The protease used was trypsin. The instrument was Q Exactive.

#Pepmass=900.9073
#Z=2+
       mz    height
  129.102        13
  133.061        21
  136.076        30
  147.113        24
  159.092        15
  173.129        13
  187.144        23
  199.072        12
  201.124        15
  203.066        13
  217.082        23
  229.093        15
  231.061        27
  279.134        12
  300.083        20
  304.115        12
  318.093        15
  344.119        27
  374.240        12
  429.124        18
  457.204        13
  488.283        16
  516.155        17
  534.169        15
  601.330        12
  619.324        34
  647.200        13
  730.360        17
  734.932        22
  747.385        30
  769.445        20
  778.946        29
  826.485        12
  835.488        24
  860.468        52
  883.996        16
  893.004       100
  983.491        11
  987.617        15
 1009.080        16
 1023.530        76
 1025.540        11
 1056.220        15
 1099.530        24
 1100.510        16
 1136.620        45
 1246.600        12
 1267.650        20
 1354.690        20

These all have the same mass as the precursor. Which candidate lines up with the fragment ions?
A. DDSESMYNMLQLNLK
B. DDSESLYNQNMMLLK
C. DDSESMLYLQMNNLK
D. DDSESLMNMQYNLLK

Option: C; peptide: DDSESMLYLQMNNLK.

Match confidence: secure, 99%
Annotated peaks: 1023.53: y8; 860.47: y7; 1136.62: y9; 619.32: y5; 136.08: immonium Y; 747.39: y6; 231.06: b2; 147.11: y1; 217.08: int SE; 300.08: b3-H2O; 1267.65: y10; 1354.69: y11; 429.12: b4-H2O; 516.16: b5-H2O; 730.36: y6-NH3; 488.28: y4; 229.09: int NN; 318.09: b3; 534.17: b5; 129.10: y1-H2O; 203.07: a2; 647.20: b6-H2O; 199.07: int SE-H2O; 304.12: int SES; 374.24: y3